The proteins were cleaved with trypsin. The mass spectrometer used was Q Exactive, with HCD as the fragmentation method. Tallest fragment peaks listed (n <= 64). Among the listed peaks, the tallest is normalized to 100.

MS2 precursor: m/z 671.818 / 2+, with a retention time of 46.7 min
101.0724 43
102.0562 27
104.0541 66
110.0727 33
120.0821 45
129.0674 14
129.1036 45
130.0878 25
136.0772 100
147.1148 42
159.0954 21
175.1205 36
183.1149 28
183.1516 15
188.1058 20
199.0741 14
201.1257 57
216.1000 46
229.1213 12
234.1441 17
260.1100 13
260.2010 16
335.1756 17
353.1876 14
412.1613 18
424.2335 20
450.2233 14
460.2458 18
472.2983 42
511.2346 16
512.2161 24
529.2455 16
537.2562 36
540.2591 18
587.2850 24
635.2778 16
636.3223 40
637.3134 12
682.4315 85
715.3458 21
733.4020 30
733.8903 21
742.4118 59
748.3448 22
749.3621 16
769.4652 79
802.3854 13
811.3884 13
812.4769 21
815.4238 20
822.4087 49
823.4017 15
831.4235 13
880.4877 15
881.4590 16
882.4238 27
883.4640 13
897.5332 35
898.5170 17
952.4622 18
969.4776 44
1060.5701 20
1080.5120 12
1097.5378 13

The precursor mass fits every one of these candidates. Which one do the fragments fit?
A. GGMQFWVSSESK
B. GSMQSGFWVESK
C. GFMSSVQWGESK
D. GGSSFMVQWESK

A (GGMQFWVSSESK). Matching the b and y ions to the spectrum gives 8 for A, 2 for B, 2 for C and 2 for D.

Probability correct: 99%
Interpreted peaks: 104.0541 imm M; 822.4087 y7; 129.1036 y1-H2O; 120.0821 imm F; 969.4776 y8; 101.0724 imm Q; 147.1148 y1; 636.3223 y6; 537.2562 y5; 102.0562 imm E; 130.0878 y1-NH3; 159.0954 imm W; 234.1441 y2; 450.2233 y4; 1097.5378 y9; 1080.5120 y9-NH3